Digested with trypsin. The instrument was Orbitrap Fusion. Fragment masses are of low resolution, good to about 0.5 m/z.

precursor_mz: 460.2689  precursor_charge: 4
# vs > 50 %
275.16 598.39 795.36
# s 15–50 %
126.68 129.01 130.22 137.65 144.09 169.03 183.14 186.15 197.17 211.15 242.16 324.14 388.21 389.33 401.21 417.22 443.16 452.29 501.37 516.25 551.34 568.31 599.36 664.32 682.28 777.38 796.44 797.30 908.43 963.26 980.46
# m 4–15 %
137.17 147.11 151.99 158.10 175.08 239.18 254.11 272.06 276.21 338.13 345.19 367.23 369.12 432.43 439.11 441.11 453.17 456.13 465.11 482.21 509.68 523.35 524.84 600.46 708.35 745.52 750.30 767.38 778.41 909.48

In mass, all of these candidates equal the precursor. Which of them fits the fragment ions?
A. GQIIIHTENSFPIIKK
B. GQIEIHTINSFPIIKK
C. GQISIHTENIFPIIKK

Answer: C
How many b and y ions match? 11 for A, 11 for B and 13 for C.

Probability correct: 99%
Ion assignments:
  147.11 y1
  275.16 y2
  388.21 y3
  501.37 y4
  598.39 y5
  745.52 y6
  551.34 y9(2+)
  186.15 b2
  980.46 b9
  129.01 y1-18
  169.03 b2-17
  158.10 a2
  369.12 b4-17 or b7(2+)
  599.36 y5 13C